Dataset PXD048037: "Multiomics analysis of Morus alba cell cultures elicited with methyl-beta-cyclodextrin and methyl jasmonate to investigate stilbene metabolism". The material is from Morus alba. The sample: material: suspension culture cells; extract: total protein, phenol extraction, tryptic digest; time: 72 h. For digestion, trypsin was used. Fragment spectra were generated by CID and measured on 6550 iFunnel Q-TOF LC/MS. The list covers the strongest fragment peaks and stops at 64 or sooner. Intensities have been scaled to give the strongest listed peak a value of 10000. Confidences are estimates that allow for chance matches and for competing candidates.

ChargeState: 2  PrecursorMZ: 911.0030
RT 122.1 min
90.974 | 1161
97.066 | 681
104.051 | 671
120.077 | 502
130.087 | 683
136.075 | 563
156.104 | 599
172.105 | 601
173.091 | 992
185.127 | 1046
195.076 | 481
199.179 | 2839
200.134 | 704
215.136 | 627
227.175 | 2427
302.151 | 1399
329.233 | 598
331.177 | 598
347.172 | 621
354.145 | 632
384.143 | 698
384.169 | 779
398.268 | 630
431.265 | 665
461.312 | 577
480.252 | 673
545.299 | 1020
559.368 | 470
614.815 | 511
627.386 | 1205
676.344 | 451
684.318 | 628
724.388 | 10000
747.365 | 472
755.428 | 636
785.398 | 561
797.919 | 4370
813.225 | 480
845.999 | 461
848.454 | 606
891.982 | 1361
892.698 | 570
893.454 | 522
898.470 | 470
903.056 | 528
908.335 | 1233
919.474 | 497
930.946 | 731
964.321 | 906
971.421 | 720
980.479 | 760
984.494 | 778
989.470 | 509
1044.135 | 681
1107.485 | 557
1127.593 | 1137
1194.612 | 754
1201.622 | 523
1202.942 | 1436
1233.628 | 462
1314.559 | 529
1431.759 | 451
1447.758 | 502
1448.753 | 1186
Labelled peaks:
848.45	y8
1194.61	y12
1447.76	y15 +PGV
724.39	y15(2+)
797.92	y16(2+) +F
227.18	b2 +LI
627.39	b6
130.09	y1-NH3
199.18	a2
302.15	internal FPG
347.17	internal GAFA
104.05	imm M
Top hit: LIFPGVGAFAAAMDVLTK [90%]
Mods: none | Formula: C86H137N19O22S | Precursor error: +0.4 ppm | Matched intensity: 42% | Bond coverage: 4 of 17 | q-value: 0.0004 | Neutral mass: 1819.991 Da